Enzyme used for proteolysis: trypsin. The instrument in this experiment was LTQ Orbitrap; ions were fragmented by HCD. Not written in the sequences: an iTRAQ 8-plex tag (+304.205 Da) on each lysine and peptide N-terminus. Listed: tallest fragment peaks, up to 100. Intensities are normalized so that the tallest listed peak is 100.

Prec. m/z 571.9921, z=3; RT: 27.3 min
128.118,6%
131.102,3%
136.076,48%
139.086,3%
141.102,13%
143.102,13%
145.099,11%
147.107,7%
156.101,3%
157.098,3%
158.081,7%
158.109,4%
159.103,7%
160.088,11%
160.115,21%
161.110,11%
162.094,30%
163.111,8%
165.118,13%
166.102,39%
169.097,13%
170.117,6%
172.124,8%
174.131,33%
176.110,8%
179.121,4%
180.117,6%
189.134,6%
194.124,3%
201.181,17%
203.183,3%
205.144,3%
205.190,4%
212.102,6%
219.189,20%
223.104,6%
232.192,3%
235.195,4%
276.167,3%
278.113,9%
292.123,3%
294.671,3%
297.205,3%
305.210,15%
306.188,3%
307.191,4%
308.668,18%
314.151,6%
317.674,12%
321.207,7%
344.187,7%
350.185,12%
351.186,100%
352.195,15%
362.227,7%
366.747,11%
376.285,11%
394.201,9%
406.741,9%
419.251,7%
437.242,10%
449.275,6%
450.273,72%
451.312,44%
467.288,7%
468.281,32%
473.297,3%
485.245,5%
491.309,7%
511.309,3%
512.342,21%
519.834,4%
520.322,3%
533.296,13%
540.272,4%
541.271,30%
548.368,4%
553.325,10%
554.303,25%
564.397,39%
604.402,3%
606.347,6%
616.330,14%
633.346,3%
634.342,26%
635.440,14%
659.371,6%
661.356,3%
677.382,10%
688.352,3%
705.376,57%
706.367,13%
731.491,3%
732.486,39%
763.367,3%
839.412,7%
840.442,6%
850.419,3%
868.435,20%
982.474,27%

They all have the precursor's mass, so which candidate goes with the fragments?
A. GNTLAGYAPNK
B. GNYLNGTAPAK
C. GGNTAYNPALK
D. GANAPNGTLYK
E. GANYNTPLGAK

Final answer: C, GGNTAYNPALK. Match counts for b and y ions: 2 for A, 2 for B, 12 for C, 2 for D and 2 for E.

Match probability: 99%
Matched peaks:
* 451.312 = y1
* 564.397 = y2
* 635.440 = y3
* 732.486 = y4
* 366.747 = y4++
* 362.227 = b1
* 419.251 = b2
* 533.296 = b3
* 634.342 = b4
* 705.376 = b5
* 868.435 = b6
* 982.474 = b7
* 616.330 = b4-H2O
* 688.352 = b5-NH3
* 850.419 = b6-H2O
* 606.347 = a4
* 677.382 = a5
* 840.442 = a6
* 136.076 = imm. Y
* 305.210 = tag ion